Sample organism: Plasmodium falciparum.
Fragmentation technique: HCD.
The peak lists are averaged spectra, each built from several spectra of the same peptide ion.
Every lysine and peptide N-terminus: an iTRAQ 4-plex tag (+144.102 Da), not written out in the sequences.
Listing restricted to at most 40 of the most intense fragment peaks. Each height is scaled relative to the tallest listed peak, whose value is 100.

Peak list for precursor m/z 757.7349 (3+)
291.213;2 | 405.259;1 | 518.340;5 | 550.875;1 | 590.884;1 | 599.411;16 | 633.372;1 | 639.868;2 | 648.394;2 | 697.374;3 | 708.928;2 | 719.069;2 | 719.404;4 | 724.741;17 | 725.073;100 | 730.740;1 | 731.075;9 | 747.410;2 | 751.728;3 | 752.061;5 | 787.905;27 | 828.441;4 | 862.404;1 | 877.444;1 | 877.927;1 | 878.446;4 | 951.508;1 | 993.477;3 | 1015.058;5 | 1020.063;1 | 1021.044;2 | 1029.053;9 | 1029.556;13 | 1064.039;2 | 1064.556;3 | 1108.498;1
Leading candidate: LKS(+79.97)PPKDDMNDINK
Confidence: 99%
Calculated mass: 2270.1829 Da
Share of listed intensity explained: 72%
Cleavages seen: 9 of 13
Residues whose order the peaks leave open: L1-S3, P4-K6
Matched peaks:
291.213;2 y(1) | 405.259;1 y(2) | 518.340;5 y(3) | 550.875;1 none | 590.884;1 b(7)-H3PO4++ | 599.411;16 b(3)-H3PO4 | 633.372;1 y(4) | 639.868;2 b(7)++ | 648.394;2 b(8)-H3PO4++ | 697.374;3 b(3) | 708.928;2 none | 719.069;2 none | 719.404;4 none | 724.741;17 none | 725.073;100 prec-H3PO4+++ | 730.740;1 none | 731.075;9 none | 747.410;2 y(5) | 751.728;3 prec-H2O+++ | 752.061;5 prec-NH3+++ | 787.905;27 y(11)++ | 828.441;4 b(11)-H3PO4++ | 862.404;1 y(12)-H2O++ | 877.444;1 b(11)++ | 877.927;1 none | 878.446;4 y(6) | 951.508;1 none | 993.477;3 y(7) | 1015.058;5 none | 1020.063;1 none | 1021.044;2 none | 1029.053;9 none | 1029.556;13 none | 1064.039;2 none | 1064.556;3 none | 1108.498;1 y(8)